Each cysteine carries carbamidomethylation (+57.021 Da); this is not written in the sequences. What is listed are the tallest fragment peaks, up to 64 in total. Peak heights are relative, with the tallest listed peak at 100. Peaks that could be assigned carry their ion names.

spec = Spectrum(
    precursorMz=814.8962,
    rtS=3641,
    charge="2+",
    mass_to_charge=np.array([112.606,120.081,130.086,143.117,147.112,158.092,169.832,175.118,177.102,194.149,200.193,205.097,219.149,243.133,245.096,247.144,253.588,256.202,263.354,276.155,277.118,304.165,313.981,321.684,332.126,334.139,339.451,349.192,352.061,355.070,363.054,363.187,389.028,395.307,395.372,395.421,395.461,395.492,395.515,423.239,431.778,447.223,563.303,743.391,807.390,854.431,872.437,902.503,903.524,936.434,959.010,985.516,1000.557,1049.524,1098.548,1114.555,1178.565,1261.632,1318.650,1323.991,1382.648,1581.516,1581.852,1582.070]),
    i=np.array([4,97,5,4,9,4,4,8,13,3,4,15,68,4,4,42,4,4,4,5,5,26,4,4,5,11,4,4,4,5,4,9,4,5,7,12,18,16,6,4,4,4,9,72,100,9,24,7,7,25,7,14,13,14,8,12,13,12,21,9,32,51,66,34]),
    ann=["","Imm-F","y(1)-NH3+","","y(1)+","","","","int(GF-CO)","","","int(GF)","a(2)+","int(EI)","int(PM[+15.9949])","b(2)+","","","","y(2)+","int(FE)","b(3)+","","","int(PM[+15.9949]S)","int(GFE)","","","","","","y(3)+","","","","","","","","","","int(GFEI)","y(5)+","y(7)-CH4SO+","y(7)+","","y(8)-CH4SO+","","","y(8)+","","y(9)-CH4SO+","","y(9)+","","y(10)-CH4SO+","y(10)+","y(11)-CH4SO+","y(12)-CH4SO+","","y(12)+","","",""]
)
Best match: FVGFEIEPM[+15.9949]SISEK
Assignment confidence: 0.99
Modifications: oxidation on M9
Elemental formula: C74H113N15O24S
Calculated monoisotopic mass: 1627.7804 Da
Precursor error: -1.5 ppm
Source protein: Transmembrane 9 superfamily member (A0A5K4F0B1)
Location: 182-195
Taxon: Schistosoma mansoni
Measured neutral mass: 1627.778 Da
Order not fixed by the main ion series: F1-V2, P8-M9, S10-I11

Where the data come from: The biological material was derived from Schistosoma mansoni. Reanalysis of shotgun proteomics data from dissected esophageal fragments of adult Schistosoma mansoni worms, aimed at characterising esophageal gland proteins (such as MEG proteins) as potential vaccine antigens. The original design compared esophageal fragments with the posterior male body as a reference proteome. Recorded for this sample: material: esophageal fragment of adult worm; time: adult, 45 days after mouse infection. The proteins had been digested by trypsin. MS used: Q Exactive HF.